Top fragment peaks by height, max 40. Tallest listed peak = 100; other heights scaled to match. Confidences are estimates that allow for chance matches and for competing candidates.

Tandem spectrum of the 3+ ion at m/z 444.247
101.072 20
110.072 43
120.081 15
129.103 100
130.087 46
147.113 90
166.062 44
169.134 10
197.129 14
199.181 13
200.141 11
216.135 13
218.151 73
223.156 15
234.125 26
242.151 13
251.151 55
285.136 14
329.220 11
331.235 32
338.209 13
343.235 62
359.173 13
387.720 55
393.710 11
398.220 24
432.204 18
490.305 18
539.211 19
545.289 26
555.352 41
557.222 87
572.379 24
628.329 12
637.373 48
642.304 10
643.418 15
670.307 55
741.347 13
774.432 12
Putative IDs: {"ESDKDLAQLIAK": "90%"}
Modified residues: none; Formula: C57H99N15O21; Monoisotopic mass: 1329.7140 Da; Explained intensity: 49%; Bond coverage: 5 of 11; Source protein: Heat shock protein 75 kDa, mitochondrial (Trap1, A1Z6L9); Protein positions: 646-657; Taxon: Drosophila melanogaster; Order taken from the database: E1-L6, Q8-L9
Annotated peaks:
y1+: 147.113
y2+: 218.151
y3+: 331.235
y5+: 572.379
y6+: 643.418
y1-H2O+: 129.103
y1-NH3+: 130.087
y2-H2O+: 200.141
y5-NH3+: 555.352
b5-H2O+: 557.222
b6-H2O+: 670.307
b7-H2O+: 741.347
immonium Q: 101.072
Apparently also in the isolation window: IHFFPVK, charge 2, m/z 444.26; its peaks: b2+ 251.151, y3+ 343.235, b3+ 398.220, y4+ 490.305, b4+ 545.289, y5+ 637.373, y6+ 774.432

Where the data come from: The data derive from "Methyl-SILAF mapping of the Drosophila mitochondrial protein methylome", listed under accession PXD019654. The material is from Drosophila melanogaster. Enzyme used for proteolysis: trypsin. The experiment used HCD for fragmentation.